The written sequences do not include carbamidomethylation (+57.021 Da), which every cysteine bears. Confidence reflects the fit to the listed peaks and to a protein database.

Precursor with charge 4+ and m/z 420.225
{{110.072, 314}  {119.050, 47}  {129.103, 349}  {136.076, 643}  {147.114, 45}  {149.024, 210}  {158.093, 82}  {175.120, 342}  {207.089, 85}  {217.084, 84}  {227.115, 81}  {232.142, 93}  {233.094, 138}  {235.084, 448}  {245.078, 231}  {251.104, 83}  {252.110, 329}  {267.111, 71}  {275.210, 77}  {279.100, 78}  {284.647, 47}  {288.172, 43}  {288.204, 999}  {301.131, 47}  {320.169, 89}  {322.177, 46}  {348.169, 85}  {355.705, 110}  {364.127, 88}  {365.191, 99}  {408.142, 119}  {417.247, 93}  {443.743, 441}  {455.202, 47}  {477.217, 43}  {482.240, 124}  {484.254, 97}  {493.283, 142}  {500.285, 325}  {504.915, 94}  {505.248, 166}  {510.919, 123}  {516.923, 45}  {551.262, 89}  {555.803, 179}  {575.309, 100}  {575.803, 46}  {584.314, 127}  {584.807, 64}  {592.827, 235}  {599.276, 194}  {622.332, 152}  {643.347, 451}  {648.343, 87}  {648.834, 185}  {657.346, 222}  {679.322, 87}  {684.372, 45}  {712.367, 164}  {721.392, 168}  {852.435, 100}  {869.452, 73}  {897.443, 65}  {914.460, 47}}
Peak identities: y1 at 175.120; y2 at 288.204; y3 at 417.247; y5 at 643.347; y5^2+ at 322.177; y7^2+ at 443.743; y8^2+ at 500.285; y10^2+ at 592.827; y11^2+ at 657.346; y12^3+ at 484.254; b3 at 365.191; b5 at 551.262; b6 at 679.322; y1-17 at 158.093; y7-17 at 869.452; y9-17^2+ at 555.803; y10-17^2+ at 584.314; y11-18^2+ at 648.343; y11-17^2+ at 648.834; b3-17 at 348.169; b4-17 at 477.217; internal NH at 252.110; internal HE at 267.111; immonium H at 110.072
Top hit: LNHEGQLSRPEELR - 0.99
Bond coverage: 10 of 13
From protein: TBC1 domain family member 25 (TBC1D25, Q3MII6)
Observed mass: 1676.871 Da
Stretches of unproven order: L1-N2, S8-R9, P10-E11

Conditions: The analysed material came from Homo sapiens. Fragmentation mode: HCD.